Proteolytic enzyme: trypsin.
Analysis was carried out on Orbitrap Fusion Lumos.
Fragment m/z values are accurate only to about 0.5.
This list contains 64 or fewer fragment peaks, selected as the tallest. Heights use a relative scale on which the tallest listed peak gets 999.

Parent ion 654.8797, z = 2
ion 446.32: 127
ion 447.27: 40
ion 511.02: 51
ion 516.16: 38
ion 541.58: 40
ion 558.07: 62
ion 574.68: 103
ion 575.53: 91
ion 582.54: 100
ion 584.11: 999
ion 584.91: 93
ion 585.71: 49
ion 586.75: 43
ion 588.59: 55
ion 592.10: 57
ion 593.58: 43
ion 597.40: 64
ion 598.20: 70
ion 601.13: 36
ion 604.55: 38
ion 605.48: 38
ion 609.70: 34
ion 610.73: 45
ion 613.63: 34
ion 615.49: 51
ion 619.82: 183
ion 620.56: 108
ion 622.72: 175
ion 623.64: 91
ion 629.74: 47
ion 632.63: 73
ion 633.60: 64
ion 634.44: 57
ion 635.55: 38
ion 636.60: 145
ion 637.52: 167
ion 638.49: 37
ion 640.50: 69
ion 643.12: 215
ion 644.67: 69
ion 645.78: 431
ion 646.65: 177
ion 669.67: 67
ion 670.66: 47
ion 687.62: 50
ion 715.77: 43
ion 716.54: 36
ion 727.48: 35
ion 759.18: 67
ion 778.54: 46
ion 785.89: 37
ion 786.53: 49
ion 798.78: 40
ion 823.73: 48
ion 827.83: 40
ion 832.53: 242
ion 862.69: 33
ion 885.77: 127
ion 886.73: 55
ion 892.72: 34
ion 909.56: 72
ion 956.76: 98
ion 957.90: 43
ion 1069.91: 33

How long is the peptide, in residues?
13 residues.

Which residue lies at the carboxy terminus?
The residue is lysine (K).

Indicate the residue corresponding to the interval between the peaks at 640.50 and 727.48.
Taking the difference yields 86.98, in agreement with serine (S), residue mass 87.03.

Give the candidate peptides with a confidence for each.
AAPLASESPPLKK 0.99

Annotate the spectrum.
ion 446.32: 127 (unassigned)
ion 447.27: 40 (unassigned)
ion 511.02: 51 (unassigned)
ion 516.16: 38 (unassigned)
ion 541.58: 40 (unassigned)
ion 558.07: 62 (unassigned)
ion 574.68: 103 (unassigned)
ion 575.53: 91 (unassigned)
ion 582.54: 100 (y5)
ion 584.11: 999 (y11^2)
ion 584.91: 93 (unassigned)
ion 585.71: 49 (unassigned)
ion 586.75: 43 (unassigned)
ion 588.59: 55 (unassigned)
ion 592.10: 57 (unassigned)
ion 593.58: 43 (unassigned)
ion 597.40: 64 (unassigned)
ion 598.20: 70 (unassigned)
ion 601.13: 36 (unassigned)
ion 604.55: 38 (unassigned)
ion 605.48: 38 (unassigned)
ion 609.70: 34 (unassigned)
ion 610.73: 45 (unassigned)
ion 613.63: 34 (unassigned)
ion 615.49: 51 (unassigned)
ion 619.82: 183 (y12^2)
ion 620.56: 108 (unassigned)
ion 622.72: 175 (unassigned)
ion 623.64: 91 (unassigned)
ion 629.74: 47 (unassigned)
ion 632.63: 73 (unassigned)
ion 633.60: 64 (unassigned)
ion 634.44: 57 (unassigned)
ion 635.55: 38 (unassigned)
ion 636.60: 145 (unassigned)
ion 637.52: 167 (unassigned)
ion 638.49: 37 (unassigned)
ion 640.50: 69 (b7)
ion 643.12: 215 (unassigned)
ion 644.67: 69 (unassigned)
ion 645.78: 431 (precursor-18^2)
ion 646.65: 177 (unassigned)
ion 669.67: 67 (y6)
ion 670.66: 47 (unassigned)
ion 687.62: 50 (unassigned)
ion 715.77: 43 (unassigned)
ion 716.54: 36 (unassigned)
ion 727.48: 35 (b8)
ion 759.18: 67 (unassigned)
ion 778.54: 46 (unassigned)
ion 785.89: 37 (unassigned)
ion 786.53: 49 (unassigned)
ion 798.78: 40 (unassigned)
ion 823.73: 48 (unassigned)
ion 827.83: 40 (unassigned)
ion 832.53: 242 (unassigned)
ion 862.69: 33 (unassigned)
ion 885.77: 127 (y8)
ion 886.73: 55 (y8 iso1)
ion 892.72: 34 (unassigned)
ion 909.56: 72 (unassigned)
ion 956.76: 98 (y9)
ion 957.90: 43 (y9 iso1)
ion 1069.91: 33 (unassigned)

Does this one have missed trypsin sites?
Cleavage was missed after K12, for a total of 1.